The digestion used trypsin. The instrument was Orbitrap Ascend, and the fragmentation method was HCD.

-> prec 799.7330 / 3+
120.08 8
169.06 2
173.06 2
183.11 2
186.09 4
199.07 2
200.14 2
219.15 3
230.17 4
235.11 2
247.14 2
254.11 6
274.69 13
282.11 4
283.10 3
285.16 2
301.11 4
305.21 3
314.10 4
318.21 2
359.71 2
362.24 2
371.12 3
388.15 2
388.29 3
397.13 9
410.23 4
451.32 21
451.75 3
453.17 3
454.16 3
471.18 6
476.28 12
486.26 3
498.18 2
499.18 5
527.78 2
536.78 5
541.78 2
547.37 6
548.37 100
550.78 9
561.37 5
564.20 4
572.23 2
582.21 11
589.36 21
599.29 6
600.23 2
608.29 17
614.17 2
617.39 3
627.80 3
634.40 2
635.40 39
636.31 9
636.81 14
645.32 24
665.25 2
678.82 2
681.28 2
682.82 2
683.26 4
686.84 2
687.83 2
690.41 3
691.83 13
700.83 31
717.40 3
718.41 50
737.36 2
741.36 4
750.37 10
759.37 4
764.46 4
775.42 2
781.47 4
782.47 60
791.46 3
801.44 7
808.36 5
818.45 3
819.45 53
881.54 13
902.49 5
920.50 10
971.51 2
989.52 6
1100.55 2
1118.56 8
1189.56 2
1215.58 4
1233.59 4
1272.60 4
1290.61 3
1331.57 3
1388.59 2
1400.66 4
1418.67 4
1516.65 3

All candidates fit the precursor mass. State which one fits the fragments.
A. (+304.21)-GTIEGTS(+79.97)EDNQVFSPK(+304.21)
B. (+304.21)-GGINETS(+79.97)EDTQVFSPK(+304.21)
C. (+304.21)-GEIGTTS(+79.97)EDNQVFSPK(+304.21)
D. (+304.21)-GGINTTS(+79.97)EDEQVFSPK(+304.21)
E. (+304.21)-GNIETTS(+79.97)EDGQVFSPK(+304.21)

(+304.21)-GNIETTS(+79.97)EDGQVFSPK(+304.21), listed as E.

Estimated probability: 95%
Fragment annotation: 451.32 (y1) | 548.37 (y2) | 274.69 (y2++) | 635.40 (y3) | 318.21 (y3++) | 782.47 (y4) | 881.54 (y5) | 362.24 (b1) | 476.28 (b2) | 589.36 (b3) | 718.41 (b4) | 819.45 (b5) | 920.50 (b6) | 1331.57 (b9) | 1388.59 (b10) | 1516.65 (b11) | 617.39 (y3-H2O) | 764.46 (y4-H2O) | 801.44 (b5-H2O) | 902.49 (b6-H2O) | 989.52 (b7-H3PO4) | 1118.56 (b8-H3PO4) | 1233.59 (b9-H3PO4) | 1290.61 (b10-H3PO4) | 1418.67 (b11-H3PO4) | 561.37 (a3) | 690.41 (a4) | 791.46 (a5) | 173.06 (internal DG) | 186.09 (internal GQ) | 219.15 (internal VF-CO) | 235.11 (internal FS) | 247.14 (internal VF) | 285.16 (internal GQV) | 301.11 (internal DGQ) | 120.08 (immonium F) | 305.21 (intact tag)